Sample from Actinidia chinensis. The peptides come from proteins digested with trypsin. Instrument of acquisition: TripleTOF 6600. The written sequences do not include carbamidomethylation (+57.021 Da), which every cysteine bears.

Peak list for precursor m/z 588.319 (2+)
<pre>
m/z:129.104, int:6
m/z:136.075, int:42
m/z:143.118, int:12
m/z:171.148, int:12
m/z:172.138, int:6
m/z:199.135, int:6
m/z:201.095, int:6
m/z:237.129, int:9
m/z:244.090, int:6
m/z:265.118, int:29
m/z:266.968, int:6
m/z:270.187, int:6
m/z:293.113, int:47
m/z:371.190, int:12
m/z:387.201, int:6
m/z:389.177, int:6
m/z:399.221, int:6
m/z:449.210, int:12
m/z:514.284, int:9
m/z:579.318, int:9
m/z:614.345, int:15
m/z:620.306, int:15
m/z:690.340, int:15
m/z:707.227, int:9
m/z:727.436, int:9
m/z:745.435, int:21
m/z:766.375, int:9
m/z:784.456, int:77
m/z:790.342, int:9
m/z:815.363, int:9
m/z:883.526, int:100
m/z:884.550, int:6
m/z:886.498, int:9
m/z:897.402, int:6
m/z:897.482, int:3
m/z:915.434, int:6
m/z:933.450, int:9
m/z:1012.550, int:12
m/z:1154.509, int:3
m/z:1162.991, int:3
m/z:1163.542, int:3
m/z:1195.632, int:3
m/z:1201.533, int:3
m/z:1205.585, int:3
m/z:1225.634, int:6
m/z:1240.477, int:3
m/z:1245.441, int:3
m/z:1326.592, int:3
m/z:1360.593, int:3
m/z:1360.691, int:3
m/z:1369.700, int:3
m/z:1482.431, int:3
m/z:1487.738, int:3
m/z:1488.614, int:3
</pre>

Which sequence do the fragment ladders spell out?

Precursor at m/z 588.319 and 2+, hence neutral mass 1174.623 Da.

y series (read from the C-terminus; start 19.018, water plus a proton):
y? 614.345: +595.327 = residues left unassigned
y? 727.436: +113.091 = L/I
y? 784.456: +57.020 = G
y? 883.526: +99.070 = V
y? 1012.550: +129.024 = E
Step from the last y ion to MH+: 163.08 = Y

b ladder from the N-terminus, baseline proton = 1.007:
b2 293.113: +292.106 = tentatively E + Y, order unknown
b? 449.210: +156.097 = tentatively R, or G + V, order unknown
b? 690.340: +241.130 = tentatively L/I + Q, order unknown
Delta (MH+ - H2O - last b): 467.28 = residues left unassigned

Given the precursor mass, the b ion at 690.340 and the y ion at 614.345 break bonds that are 128.05 apart: Q

These steps get as far as YEVGLQ[467.28 Da], leaving the gaps open. Any L could be I.

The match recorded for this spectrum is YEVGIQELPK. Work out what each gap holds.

Gap 467.28 -> ELPK (467.274)
The whole peptide comes to 1174.623 Da, against 1174.623 measured.

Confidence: 0.99
Interpreted peaks: y5+ at 614.345, y6+ at 727.436, y7+ at 784.456, y8+ at 883.526, y9+ at 1012.550, b2+ at 293.113, b4+ at 449.210, b6+ at 690.340, b8-NH3+ at 915.434, a2+ at 265.118, prec-H2O++ at 579.318, int(IQE) at 371.190, int(EVGI) at 399.221, Imm-Y at 136.075